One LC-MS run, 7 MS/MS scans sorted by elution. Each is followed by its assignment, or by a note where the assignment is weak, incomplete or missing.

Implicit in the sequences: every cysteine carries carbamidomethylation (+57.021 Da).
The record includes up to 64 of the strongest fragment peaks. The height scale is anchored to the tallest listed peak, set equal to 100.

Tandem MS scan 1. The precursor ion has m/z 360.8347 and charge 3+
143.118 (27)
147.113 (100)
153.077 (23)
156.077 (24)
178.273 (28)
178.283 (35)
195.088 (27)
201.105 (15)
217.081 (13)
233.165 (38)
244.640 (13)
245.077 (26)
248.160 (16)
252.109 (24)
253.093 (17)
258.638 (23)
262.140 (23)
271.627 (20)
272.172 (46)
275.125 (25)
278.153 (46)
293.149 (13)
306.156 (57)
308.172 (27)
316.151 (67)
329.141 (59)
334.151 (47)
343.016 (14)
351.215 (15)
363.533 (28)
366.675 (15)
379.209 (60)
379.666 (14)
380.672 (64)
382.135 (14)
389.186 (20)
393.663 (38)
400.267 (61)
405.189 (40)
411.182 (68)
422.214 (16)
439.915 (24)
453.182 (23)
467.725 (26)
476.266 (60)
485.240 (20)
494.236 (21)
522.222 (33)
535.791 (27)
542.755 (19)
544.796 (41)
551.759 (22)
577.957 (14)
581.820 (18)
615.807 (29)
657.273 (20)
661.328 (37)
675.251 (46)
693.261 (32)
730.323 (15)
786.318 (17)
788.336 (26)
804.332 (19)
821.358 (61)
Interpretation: unassigned

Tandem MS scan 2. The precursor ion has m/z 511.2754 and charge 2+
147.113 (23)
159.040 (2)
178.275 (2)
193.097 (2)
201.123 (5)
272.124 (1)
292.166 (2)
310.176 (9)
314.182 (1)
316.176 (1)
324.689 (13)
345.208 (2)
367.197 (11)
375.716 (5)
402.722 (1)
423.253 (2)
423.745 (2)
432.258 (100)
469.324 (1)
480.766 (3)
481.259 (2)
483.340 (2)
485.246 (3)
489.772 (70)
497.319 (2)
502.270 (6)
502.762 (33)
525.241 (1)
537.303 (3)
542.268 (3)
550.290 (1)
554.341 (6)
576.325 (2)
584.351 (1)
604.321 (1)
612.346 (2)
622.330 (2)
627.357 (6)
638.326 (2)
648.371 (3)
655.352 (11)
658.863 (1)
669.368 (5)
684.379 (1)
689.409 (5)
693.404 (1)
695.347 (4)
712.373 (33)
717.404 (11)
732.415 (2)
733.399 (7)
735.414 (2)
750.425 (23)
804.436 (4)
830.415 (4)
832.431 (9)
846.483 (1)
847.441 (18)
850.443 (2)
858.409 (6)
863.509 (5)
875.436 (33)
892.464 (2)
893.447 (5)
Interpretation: (+43.01)-DIGRGIGYK
P(correct): 0.90
Interpreted peaks: y1 (147.113); b1 (159.040); b2 (272.124); y2-18 (292.166); y2 (310.176); y3 (367.197); y7^2+ (375.716); y8-17^2+ (423.745); y8^2+ (432.258); b4 (485.246); p-18^2+ (502.270); p-17^2+ (502.762); b5-17 (525.241); y5 (537.303); b5 (542.268); a6 (627.357); b6-17 (638.326); b6 (655.352); a7 (684.379); y6 (693.404); b7-17 (695.347); b7 (712.373); y7-17 (733.399); y7 (750.425); y8-17 (846.483); a8 (847.441); b8-17 (858.409); y8 (863.509); b8 (875.436)

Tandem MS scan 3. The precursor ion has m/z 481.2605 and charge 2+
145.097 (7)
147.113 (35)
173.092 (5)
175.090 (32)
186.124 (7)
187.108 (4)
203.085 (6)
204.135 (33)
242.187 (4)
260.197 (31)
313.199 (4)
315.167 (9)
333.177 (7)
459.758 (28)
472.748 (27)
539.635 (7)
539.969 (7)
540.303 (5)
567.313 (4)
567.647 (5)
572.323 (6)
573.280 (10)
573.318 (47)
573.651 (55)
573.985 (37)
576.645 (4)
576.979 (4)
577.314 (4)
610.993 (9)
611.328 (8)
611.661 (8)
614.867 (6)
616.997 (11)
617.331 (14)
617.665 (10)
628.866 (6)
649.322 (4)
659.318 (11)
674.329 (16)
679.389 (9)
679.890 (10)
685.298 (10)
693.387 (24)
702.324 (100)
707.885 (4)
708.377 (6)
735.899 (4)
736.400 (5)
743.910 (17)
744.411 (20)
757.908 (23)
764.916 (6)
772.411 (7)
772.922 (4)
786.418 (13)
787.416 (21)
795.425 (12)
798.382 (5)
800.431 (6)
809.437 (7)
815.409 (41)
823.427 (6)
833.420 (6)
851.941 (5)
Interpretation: (+43.01)-LRMEELK
P(correct): 0.80
Other possibilities: something else - 0.20
Interpreted peaks: y1 (147.113); y2-18 (242.187); y2 (260.197); b2 (313.199); p-17^2+ (472.748); b4 (573.280); y5 (649.322); a5 (674.329); b5-17 (685.298); b5 (702.324); y6-18 (787.416); b6-17 (798.382); b6 (815.409)

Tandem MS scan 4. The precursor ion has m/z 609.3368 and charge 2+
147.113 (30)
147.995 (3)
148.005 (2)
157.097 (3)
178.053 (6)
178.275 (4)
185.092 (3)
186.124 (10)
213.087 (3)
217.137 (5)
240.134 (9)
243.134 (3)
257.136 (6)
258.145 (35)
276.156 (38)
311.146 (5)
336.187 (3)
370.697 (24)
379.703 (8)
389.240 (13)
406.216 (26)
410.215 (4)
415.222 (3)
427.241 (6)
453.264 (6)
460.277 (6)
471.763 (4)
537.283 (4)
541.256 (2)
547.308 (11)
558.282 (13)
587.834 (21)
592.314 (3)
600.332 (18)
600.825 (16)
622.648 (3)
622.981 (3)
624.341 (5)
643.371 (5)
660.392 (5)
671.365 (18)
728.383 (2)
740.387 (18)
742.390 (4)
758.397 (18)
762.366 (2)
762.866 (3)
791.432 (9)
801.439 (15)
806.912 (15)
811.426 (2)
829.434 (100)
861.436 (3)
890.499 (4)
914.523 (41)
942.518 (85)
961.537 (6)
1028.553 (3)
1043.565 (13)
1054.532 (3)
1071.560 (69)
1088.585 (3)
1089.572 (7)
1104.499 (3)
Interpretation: (+43.01)-GRAVMISAIEK
P(correct): 0.80
Other possibilities: something else - 0.20
Interpreted peaks: y1 (147.113); internal IE (243.134); b2 (257.136); y2-18 (258.145); y2 (276.156); b3-17 (311.146); b6^2+ (336.187); b7-18^2+ (370.697); b7^2+ (379.703); y3 (389.240); b8-18^2+ (406.216); b4-17 (410.215); b8^2+ (415.222); b4 (427.241); y4 (460.277); b9^2+ (471.763); b5-17 (541.256); y5 (547.308); b5 (558.282); p-18^2+ (600.332); p-17^2+ (600.825); y6-17 (643.371); y6 (660.392); b6 (671.365); b7-18 (740.387); b7 (758.397); y7 (791.432); a8 (801.439); b8-18 (811.426); b8 (829.434); y8 (890.499); a9 (914.523); b9 (942.518); y9 (961.537); a10 (1043.565); b10-17 (1054.532); b10 (1071.560)

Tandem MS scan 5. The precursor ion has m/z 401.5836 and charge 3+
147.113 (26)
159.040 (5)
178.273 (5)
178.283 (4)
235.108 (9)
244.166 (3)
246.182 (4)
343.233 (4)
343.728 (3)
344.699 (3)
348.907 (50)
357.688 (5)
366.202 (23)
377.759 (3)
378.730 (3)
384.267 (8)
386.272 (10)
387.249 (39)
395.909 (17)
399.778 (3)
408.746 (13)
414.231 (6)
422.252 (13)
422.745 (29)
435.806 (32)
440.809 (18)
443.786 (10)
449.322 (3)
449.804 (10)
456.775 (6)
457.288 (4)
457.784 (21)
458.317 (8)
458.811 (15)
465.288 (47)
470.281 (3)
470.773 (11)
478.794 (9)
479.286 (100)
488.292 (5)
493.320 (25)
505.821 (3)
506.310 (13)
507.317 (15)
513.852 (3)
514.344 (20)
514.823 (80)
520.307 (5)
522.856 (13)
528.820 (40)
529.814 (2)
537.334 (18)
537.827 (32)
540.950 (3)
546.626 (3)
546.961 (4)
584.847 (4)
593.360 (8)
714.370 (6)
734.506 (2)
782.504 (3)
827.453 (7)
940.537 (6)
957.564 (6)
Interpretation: (+43.01)-DFIRRLLVK
P(correct): 0.85
Other possibilities: something else - 0.15
Interpreted peaks: y1 (147.113); b1 (159.040); y2 (246.182); y8^3+ (348.907); b5-17^2+ (357.688); b5^2+ (366.202); y6-17^2+ (384.267); p-17^3+ (395.909); b6-17^2+ (414.231); b6^2+ (422.745); y7-17^2+ (440.809); y7^2+ (449.322); b7-18^2+ (470.281); b7-17^2+ (470.773); b7^2+ (479.286); y8-17^2+ (514.344); b8-17^2+ (520.307); y8^2+ (522.856); b8^2+ (528.820); b5-17 (714.370); b6-17 (827.453); b7-17 (940.537); b7 (957.564)

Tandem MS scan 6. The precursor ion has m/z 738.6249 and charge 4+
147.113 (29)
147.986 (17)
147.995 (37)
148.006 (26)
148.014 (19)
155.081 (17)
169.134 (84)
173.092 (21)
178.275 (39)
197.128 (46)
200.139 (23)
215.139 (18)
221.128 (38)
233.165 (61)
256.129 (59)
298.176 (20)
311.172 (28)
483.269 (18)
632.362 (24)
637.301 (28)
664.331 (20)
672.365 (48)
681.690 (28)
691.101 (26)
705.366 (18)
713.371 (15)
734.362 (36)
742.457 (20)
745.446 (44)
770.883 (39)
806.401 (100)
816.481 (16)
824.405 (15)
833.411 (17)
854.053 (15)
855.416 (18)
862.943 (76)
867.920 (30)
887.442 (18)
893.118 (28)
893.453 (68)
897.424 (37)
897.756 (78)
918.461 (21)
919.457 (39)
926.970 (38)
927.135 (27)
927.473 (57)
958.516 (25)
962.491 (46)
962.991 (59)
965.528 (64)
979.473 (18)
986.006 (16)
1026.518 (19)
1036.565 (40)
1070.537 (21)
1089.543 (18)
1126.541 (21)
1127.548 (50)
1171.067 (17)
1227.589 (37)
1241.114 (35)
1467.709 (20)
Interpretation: ATTPVNIDSQAQLADDVLRAPHPDMFK as its M+1 isotope
P(correct): 0.99
Interpreted peaks: y1 (147.113); b2-18 (155.081); b2 (173.092); b3-18 (256.129); internal TPV (298.176); internal PVN (311.172); y5 (637.301); y12^2+ (713.371); y13^2+ (770.883); y14^2+ (806.401); y15^2+ (862.943); y24^3+ (893.118); y24^3+ M+1 (893.453); y16-17^2+ (918.461); y16^2+ (926.970); y16^2+ M+1 (927.473); y17^2+ (962.491); y17^2+ M+1 (962.991); y18^2+ (1026.518); y20^2+ (1127.548); y22^2+ (1241.114)

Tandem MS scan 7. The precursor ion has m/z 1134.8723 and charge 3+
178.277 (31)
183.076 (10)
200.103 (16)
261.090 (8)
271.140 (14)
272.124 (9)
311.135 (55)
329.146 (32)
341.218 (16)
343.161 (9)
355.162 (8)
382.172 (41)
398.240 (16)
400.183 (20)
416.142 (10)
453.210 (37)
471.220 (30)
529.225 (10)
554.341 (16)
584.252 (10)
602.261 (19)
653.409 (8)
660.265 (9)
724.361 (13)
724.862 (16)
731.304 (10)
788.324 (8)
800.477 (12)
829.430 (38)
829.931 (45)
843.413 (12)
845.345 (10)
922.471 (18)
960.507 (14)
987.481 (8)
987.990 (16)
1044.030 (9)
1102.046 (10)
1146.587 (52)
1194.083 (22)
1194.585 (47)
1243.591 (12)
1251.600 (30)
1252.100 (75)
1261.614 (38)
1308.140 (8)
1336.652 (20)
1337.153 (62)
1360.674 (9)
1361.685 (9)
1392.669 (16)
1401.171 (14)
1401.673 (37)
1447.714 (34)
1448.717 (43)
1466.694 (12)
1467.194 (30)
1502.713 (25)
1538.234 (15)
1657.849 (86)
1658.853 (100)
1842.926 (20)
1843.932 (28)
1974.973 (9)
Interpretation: EAQAAMEGLN(+0.98)GQDLMGQPISVDWCFVRGPPK
P(correct): 0.75
Other possibilities: EAQAAMEGLNGQDLMGQ(+0.98)PISVDWCFVRGPPK - 0.20
Interpreted peaks under the best match: b2-18 (183.076); internal AQ (200.103); internal ME (261.090); internal AQA (271.140); b3-18 (311.135); b3 (329.146); y3 (341.218); internal GLN(+0.98)G (343.161); b4-18 (382.172); y4 (398.240); b4 (400.183); internal N(+0.98)GQD (416.142); b5-18 (453.210); b5 (471.220); y5 (554.341); b6-18 (584.252); b6 (602.261); y6 (653.409); y12^2+ (724.361); y12^2+ M+1 (724.862); b7 (731.304); b8 (788.324); y7 (800.477); y14^2+ (829.430); y14^2+ M+1 (829.931); y8 (960.507); y17^2+ (987.481); y17^2+ M+1 (987.990); y18^2+ (1044.030); y9 (1146.587); y21^2+ (1194.083); y21^2+ M+1 (1194.585); y22^2+ (1251.600); y22^2+ M+1 (1252.100); y10 (1261.614); y23^2+ (1308.140); y24^2+ (1336.652); y11 (1360.674); y11 M+1 (1361.685); y25-17^2+ (1392.669); y25^2+ (1401.171); y25^2+ M+1 (1401.673); y12 (1447.714); y12 M+1 (1448.717); y26^2+ (1466.694); y26^2+ M+1 (1467.194); y14 (1657.849); y14 M+1 (1658.853); y16 (1842.926); y16 M+1 (1843.932)

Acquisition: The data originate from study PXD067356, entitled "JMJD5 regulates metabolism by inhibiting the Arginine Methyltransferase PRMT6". The study covers Homo sapiens and Mus musculus. Conditions of this sample: genotype: JMJD5 catalytically dead mutant. The digest was prepared with trypsin. MS2 spectra: HCD, acquired on Orbitrap Fusion Lumos.